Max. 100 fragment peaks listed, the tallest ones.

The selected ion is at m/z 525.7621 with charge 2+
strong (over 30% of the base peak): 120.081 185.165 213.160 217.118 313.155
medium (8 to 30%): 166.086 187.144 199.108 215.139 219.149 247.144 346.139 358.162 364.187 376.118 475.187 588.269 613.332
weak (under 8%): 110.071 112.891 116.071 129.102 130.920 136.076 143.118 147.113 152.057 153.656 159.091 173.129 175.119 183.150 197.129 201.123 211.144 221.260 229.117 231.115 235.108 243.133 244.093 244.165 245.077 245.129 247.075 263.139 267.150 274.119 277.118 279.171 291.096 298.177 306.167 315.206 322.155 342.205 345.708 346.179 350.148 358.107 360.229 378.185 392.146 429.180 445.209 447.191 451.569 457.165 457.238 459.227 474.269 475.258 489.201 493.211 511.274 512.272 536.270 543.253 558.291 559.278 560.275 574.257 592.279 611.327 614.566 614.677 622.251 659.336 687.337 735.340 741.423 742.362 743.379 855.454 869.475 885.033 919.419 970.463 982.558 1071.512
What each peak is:
* 120.081 = F immonium
* 185.165 = a2+
* 199.108 = y2-H2O+
* 213.160 = b2+
* 215.139 = int(LE-CO)
* 217.118 = y2+
* 219.149 = int(VF-CO)
* 231.115 = int(MV)
* 243.133 = int(LE)
* 245.077 = int(ED)
* 245.129 = int(FP)
* 247.075 = int(DM)
* 247.144 = int(VF)
* 342.205 = b3+
* 346.179 = y3-H2O+
* 358.107 = int(EDM-H2O)
* 358.162 = int(LED)
* 364.187 = y3+
* 376.118 = int(EDM)
* 378.185 = int(MVF)
* 475.187 = int(EDMV)
* 489.201 = int(LEDM)
* 493.211 = int(DMVF)
* 560.275 = a5+
* 588.269 = b5+
* 687.337 = b6+
Match: VLEDMVFPT [0.99]
Calculated monoisotopic mass: 1049.5103 Da
Error: -0.7 ppm
Share of listed intensity explained: 60%
From protein: Small ribosomal subunit protein eS7B (RPS7B, P48164)
Observed mass: 1049.510 Da
Stretches of unproven order: V1-L2, D4-M5, P8-T9

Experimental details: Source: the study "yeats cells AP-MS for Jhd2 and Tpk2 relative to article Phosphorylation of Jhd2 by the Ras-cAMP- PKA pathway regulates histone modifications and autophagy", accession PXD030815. The sample analysed here came from Saccharomyces cerevisiae. Conditions of this sample: material: affinity-purified protein complexes from cell lysate; medium: YPD rich medium; time: grown to OD600 1.0; extract: anti-FLAG or IgG bead affinity purification, on-bead trypsin digest. Digest: trypsin. Fragmentation by HCD; spectra measured on Q Exactive HF.